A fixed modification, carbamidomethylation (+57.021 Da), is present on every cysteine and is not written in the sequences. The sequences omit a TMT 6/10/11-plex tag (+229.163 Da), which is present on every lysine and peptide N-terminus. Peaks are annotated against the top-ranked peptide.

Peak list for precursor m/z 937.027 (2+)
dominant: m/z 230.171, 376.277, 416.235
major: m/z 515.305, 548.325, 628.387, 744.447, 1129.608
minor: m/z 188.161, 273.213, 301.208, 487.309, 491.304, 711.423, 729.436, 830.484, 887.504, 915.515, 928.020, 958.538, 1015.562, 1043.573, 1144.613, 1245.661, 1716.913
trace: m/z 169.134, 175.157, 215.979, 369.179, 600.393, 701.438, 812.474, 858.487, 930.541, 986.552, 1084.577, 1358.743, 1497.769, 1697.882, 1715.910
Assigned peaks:
* 376.277 = y1 +K
* 491.304 = y2 +D
* 548.325 = y3 +G
* 744.447 = y5 +PV
* 858.487 = y6 +N
* 915.515 = y7 +G
* 986.552 = y8 +A
* 1043.573 = y9 +G
* 1144.613 = y10 +T
* 1245.661 = y11 +T
* 1358.743 = y12 +L
* 301.208 = b1 +A
* 416.235 = b2 +D
* 515.305 = b3 +V
* 628.387 = b4 +L
* 729.436 = b5 +T
* 830.484 = b6 +T
* 887.504 = b7 +G
* 958.538 = b8 +A
* 1015.562 = b9 +G
* 1129.608 = b10 +N
* 1497.769 = b14
* 711.423 = b5-H2O
* 812.474 = b6-H2O
* 273.213 = a1
* 487.309 = a3
* 600.393 = a4
* 701.438 = a5
* 928.020 = precursor-H2O^2+
* 369.179 = int(PVGD)
* 230.171 = cleaved tag
Call: ADVLTTGAGNPVGDK
Estimated probability: 99%
Explained intensity: 94%
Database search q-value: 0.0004
Order taken from the database: P11-V12

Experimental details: The peptides come from proteins digested with trypsin. Acquisition instrument: Q Exactive HF.